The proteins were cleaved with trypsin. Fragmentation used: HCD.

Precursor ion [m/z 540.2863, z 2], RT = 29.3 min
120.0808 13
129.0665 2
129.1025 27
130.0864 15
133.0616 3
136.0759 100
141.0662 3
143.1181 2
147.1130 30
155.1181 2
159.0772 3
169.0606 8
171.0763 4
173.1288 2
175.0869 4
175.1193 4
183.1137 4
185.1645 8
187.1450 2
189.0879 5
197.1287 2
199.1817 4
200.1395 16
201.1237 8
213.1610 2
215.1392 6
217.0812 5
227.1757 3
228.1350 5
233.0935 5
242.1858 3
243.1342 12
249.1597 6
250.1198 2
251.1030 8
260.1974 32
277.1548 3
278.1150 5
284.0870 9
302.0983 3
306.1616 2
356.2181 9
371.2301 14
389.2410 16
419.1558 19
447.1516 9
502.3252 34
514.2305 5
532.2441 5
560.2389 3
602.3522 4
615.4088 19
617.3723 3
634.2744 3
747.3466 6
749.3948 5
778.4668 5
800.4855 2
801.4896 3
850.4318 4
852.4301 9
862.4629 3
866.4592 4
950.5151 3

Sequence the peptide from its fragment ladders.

The precursor has m/z 540.2863 and charge 2+, which gives a neutral mass of 1078.558 Da.

y ladder (C-terminus first), start = water + proton (19.018):
y1 147.1130: +128.0952 = K
y2 260.1974: +113.0844 = L/I
y3 389.2410: +129.0436 = E
y4 502.3252: +113.0842 = L/I
y5 615.4088: +113.0836 = L/I
y6 778.4668: +163.0580 = Y
y8 950.5151: +172.0483 = a gap that may be D + G (this step gives no order)
Last y ion to MH+: 129.05 = E

From these steps alone: E[172.0483 Da]YLLELK. L = Leu or Ile.

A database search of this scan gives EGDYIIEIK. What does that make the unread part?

GD weighs 172.048, for the gap of 172.0483.
The whole peptide comes to 1078.555 Da, against 1078.558 measured.

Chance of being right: 0.99
What each peak is:
  129.1025 y1-H2O+
  130.0864 y1-NH3+
  136.0759 imm. Y
  147.1130 y1+
  159.0772 a2+
  169.0606 b2-H2O+
  199.1817 internal-II-CO
  215.1392 internal-IE-CO
  227.1757 internal-II
  242.1858 y2-H2O+
  243.1342 internal-IE
  249.1597 internal-YI-CO
  260.1974 y2+
  277.1548 internal-YI
  284.0870 b3-H2O+
  302.0983 b3+
  356.2181 internal-IIE
  371.2301 y3-H2O+
  389.2410 y3+
  447.1516 b4-H2O+
  502.3252 y4+
  560.2389 b5-H2O+
  615.4088 y5+
  778.4668 y6+
  950.5151 y8+